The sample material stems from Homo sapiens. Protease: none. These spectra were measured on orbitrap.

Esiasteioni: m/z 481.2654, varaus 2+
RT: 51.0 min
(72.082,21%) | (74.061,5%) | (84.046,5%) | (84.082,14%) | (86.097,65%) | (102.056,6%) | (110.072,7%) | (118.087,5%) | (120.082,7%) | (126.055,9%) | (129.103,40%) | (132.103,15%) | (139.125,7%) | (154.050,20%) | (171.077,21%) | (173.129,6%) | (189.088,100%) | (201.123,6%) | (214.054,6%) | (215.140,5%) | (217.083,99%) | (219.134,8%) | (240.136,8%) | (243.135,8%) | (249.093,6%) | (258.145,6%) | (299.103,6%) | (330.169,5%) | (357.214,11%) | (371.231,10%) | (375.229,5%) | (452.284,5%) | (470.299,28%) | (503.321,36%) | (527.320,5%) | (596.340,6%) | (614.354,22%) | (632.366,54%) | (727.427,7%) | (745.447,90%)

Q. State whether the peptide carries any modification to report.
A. No.

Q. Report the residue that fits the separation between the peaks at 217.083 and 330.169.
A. The difference is 113.086, which corresponds to leucine or isoleucine (L/I), residue mass 113.084.

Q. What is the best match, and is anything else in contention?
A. SELEKVGSI
Certainty: confident

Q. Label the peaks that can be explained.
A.
72.08 → immonium V
84.05 → immonium E-18
84.08 → immonium K-17
86.10 → immonium L/I
102.06 → immonium E
132.10 → y1
189.09 → a2
201.12 → y2-18
215.14 → internal-EL-28
217.08 → b2
219.13 → y2
243.14 → internal-EL
258.15 → y3-18
330.17 → b3
357.21 → y4-18
371.23 → internal-LEK
375.23 → y4
470.30 → internal-LEKV
503.32 → y5
614.35 → y6-18
632.37 → y6
745.45 → y7

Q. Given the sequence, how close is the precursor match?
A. The theoretical value, m/z 481.2637, yields a relative error of +3.6 ppm.

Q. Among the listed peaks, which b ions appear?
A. b2 and b3.

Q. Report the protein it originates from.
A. COMM domain-containing protein 7 (COMMD7, Q86VX2), residues 148 to 156.

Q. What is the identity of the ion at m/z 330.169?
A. The ion b3 accounts for m/z 330.169: the first 3 residues (SEL), charge 1+.